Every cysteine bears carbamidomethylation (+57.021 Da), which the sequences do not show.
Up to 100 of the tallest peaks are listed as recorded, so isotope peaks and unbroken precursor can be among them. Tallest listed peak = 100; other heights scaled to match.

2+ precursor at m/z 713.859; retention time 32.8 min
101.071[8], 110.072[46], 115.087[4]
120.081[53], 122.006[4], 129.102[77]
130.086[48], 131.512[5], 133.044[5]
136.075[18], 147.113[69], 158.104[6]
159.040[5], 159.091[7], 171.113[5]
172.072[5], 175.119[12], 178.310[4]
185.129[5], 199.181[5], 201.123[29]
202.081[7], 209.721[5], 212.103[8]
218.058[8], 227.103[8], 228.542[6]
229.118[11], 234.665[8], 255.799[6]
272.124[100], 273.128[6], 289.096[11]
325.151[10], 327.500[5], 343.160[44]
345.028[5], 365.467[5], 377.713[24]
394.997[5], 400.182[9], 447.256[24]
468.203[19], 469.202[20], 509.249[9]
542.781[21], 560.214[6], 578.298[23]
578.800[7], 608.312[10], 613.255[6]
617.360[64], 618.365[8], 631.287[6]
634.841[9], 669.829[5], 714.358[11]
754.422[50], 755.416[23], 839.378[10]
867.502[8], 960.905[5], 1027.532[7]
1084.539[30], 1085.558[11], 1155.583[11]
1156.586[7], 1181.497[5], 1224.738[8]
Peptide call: (carb)-DLAGCIHGLSNVK
Conf.: near certain, 99%
Share of listed intensity explained: 68%
Protein: Isocitrate dehydrogenase [NADP], mitochondrial (IDH2, P48735)
Measured neutral mass: 1425.703 Da
Residues the ladder does not order: G8-L9, S10-V12
Assignments: 147.113: y1, 447.256: y4, 617.360: y6, 754.422: y7, 377.713: y7^2, 867.502: y8, 1027.532: y9, 542.781: y10^2, 1155.583: y11, 578.298: y11^2, 634.841: y12^2, 159.040: b1, 272.124: b2, 343.160: b3, 400.182: b4, 560.214: b5, 129.102: y1-18, 130.086: y1-17, 325.151: b3-18, 171.113: GL internal, 185.129: LA internal, 201.123: LS internal, 202.081: SN internal, 218.058: GC internal, 289.096: AGC internal, 468.203: GCIH internal, 110.072: imm(H), 133.044: imm(C(cam)), 273.128: b2 M+1, 578.800: y11^2 M+1, 618.365: y6 M+1, 1156.586: y11 M+1

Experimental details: Taxonomy: Homo sapiens. Sample conditions: material: lung tissue; clinical group: adjacent non-tumor lung; method: label-free LC-MS/MS, Q Exactive, basic reversed-phase fractionation; fraction: bRPLC fraction 10. The peptides result from digestion with trypsin. Fragmentation = HCD.